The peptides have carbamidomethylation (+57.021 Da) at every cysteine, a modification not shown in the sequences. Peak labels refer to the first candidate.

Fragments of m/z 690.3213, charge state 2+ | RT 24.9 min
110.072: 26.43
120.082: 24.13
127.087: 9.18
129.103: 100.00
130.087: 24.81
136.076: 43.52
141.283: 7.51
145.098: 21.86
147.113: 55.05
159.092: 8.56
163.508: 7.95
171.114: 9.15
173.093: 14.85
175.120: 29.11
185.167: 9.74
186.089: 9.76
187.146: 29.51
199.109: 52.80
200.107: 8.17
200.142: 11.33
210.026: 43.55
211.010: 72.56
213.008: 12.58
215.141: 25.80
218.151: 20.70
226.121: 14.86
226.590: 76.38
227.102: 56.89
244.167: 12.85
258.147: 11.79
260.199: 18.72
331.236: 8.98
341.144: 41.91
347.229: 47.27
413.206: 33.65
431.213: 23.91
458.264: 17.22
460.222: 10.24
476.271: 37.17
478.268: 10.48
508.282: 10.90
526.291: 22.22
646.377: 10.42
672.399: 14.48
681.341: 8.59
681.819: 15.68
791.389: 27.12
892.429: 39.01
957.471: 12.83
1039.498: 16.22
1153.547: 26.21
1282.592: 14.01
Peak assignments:
ion	m/z
y1+ +K	147.113
y2+ +A	218.151
y3+ +L	331.236
y7+	791.389
y8+ +T	892.429
y9+ +F	1039.498
y10+ +N	1153.547
y11+ +E	1282.592
b2+ +PE	227.102
b3+ +N	341.144
y1-H2O+	129.103
y1-NH3+	130.087
y2-H2O+	200.142
a2+	199.109
precursor-NH3++	681.819
Imm-F	120.082
Proposed peptide: PENFTGCQDLAK [confident, 99%]
Mods: only the fixed ones | Elemental formula: C58H90N16O21S | Theoretical neutral mass: 1378.6187 Da | Protein match: Photosystem I reaction center subunit N, chloroplastic (PSAN, P49107) | Location: 129-140 | Observed mass: 1378.628 Da | Peptide ends: one end was not made by the enzyme

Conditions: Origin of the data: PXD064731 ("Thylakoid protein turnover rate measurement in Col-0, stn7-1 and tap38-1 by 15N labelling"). The sample under study is from Arabidopsis thaliana. Sample details: strain: Col-0; genotype: wild type; treatment: 15N metabolic labelling. Proteins were proteolysed with trypsin. Tandem mass spectra were obtained on Orbitrap Exploris 240 by means of HCD fragmentation.